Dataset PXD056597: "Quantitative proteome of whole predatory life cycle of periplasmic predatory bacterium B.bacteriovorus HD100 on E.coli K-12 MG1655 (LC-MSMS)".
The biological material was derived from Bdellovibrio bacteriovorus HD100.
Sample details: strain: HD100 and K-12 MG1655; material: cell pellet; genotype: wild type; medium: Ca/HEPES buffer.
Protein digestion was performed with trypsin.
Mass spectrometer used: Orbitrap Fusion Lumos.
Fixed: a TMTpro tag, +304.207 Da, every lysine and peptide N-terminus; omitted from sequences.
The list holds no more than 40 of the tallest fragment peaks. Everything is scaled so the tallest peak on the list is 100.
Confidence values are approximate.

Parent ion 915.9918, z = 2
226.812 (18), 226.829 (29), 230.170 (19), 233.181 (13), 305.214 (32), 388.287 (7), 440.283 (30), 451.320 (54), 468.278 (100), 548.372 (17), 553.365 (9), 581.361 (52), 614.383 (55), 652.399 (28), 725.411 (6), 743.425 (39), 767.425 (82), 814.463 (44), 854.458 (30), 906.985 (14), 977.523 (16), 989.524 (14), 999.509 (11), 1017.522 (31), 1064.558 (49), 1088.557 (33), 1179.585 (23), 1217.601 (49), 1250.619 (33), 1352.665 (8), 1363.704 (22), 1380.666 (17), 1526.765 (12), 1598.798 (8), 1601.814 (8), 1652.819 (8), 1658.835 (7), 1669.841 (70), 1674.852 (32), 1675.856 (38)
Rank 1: YIADSYAEYK 0.99
Modified residues: only the fixed ones
Elemental formula: C73[13C]14H129N13[15N]4O25
Matched intensity: 75%
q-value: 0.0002
Protein's organism: Bdellovibrio bacteriovorus
Neutral mass: 1829.969 Da
Fragment ions: y1+ +K (451.320) | y2+ +Y (614.383) | y3+ +E (743.425) | y4+ +A (814.463) | y5+ +Y (977.523) | y6+ +S (1064.558) | y7+ +D (1179.585) | y8+ +A (1250.619) | y9+ +I (1363.704) | b1+ +Y (468.278) | b2+ +I (581.361) | b3+ +A (652.399) | b4+ +D (767.425) | b5+ +S (854.458) | b6+ +Y (1017.522) | b7+ +A (1088.557) | b8+ +E (1217.601) | b9+ +Y (1380.666) | y3-H2O+ (725.411) | b6-H2O+ (999.509) | a1+ (440.283) | a2+ (553.365) | a6+ (989.524) | a9+ (1352.665) | parent-H2O++ (906.985) | intact tag (305.214)